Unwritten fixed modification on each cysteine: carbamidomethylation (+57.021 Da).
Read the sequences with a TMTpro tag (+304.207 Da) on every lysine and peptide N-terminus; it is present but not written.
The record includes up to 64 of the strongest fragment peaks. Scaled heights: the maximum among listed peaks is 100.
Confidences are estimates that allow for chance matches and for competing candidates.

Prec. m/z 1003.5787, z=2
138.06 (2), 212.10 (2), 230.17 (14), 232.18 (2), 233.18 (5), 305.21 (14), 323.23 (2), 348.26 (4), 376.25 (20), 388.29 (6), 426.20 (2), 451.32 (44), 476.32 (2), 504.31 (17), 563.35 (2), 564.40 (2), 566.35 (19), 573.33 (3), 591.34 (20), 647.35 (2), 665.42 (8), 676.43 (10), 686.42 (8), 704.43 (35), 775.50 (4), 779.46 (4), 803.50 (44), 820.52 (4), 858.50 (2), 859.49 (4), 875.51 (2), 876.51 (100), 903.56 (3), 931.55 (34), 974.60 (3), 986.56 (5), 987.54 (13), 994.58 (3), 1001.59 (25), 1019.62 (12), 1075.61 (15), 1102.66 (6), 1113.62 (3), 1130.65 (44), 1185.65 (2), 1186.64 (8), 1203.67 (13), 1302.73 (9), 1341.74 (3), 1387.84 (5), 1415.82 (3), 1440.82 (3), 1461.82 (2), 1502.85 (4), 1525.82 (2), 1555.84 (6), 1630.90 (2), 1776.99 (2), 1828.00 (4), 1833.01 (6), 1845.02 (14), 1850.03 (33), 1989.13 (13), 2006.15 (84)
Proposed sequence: AQSLVQAQPNVDK (99%)
Formula: C75[13C]14H150N20[15N]4O27; Explained intensity: 80%; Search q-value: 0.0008; Taxon: Python bivittatus; Neutral mass: 2005.143 Da; Peptide ends: one end was not made by the enzyme
Marked peaks:
876.51: y5
2006.15: precursor
803.50: b5
451.32: y1
1130.65: b8
704.43: b4
931.55: b6
591.34: b3
376.25: b1
566.35: y2
504.31: b2
1075.61: y7
305.21: whole tag
1203.67: y8
987.54: y6-NH3
676.43: a4
1302.73: y9
665.42: y3
1186.64: y8-NH3
686.42: b4-H2O
1102.66: a8
1555.84: b12
986.56: y6-H2O
775.50: a5
348.26: a1
1502.85: y11
859.49: y5-NH3
779.46: y4
1113.62: b8-NH3
903.56: a6
1341.74: b10
994.58: precursor-H2O++
1415.82: y10
1440.82: b11
573.33: b3-H2O
563.35: a3
426.20: internal PNVD
212.10: internal PN
1185.65: y8-H2O
476.32: a2
858.50: y5-H2O
1630.90: y12

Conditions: The origin of the sample is Python bivittatus. Sample details: material: heart ventricle tissue; mixed: pooled feeding timepoints (TMT multiplex). Cleavage enzyme: trypsin. The instrument was Q Exactive HF-X. These are deconvoluted peaks, so an ion of higher charge, the precursor included, can appear at its 1+ m/z.